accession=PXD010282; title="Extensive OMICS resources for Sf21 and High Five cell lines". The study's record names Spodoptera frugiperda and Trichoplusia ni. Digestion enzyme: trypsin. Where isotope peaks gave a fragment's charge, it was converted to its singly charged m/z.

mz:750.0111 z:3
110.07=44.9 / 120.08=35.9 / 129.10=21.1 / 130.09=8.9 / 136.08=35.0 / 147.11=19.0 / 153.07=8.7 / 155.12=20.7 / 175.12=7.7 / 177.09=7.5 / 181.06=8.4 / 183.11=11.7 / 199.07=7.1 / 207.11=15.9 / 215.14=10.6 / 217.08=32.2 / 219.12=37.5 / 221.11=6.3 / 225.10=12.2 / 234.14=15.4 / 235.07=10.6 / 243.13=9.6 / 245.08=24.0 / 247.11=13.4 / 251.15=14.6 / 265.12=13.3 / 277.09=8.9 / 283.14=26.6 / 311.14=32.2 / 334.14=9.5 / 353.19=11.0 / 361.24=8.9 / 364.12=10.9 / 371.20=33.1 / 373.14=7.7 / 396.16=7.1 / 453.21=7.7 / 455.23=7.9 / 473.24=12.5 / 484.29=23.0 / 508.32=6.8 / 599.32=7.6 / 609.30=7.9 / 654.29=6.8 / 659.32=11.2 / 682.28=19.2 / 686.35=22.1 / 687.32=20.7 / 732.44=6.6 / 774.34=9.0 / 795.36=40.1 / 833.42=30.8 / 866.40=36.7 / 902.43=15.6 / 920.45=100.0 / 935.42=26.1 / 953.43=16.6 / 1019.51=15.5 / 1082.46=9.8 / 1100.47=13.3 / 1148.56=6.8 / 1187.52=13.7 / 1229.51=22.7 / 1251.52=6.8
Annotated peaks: 147.11 = y1 +K; 234.14 = y2 +S; 371.20 = y3 +H; 484.29 = y4 +L; 599.32 = y5 +D; 686.35 = y6 +S; 833.42 = y7 +F; 920.45 = y8 +S; 1019.51 = y9 +V; 1148.56 = y10 +E; 245.08 = b2 +DE; 373.14 = b3 +Q; 682.28 = b6 +TAH; 795.36 = b7 +L; 866.40 = b8 +A; 953.43 = b9 +S; 1100.47 = b10 +M[Oxidation]; 1229.51 = b11 +E; 129.10 = y1-H2O; 130.09 = y1-NH3; 353.19 = y3-H2O; 902.43 = y8-H2O; 935.42 = b9-H2O; 1082.46 = b10-H2O; 217.08 = a2; 225.10 = int(HS); 235.07 = int(SM[Oxidation]); 251.15 = int(HL); 277.09 = int(M[Oxidation]E); 364.12 = int(SM[Oxidation]E); 453.21 = int(SDLH); 110.07 = Imm-H; 120.08 = Imm-F
Peptide: DEQTAHLASM[Oxidation]EVSFSDLHSK (99%)
Chemical formula: C94H146N26O36S
Monoisotopic mass: 2247.0114 Da
Precursor error: +0.0 ppm
Matched intensity: 64%
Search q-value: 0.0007
Precursor neutral mass: 2247.011 Da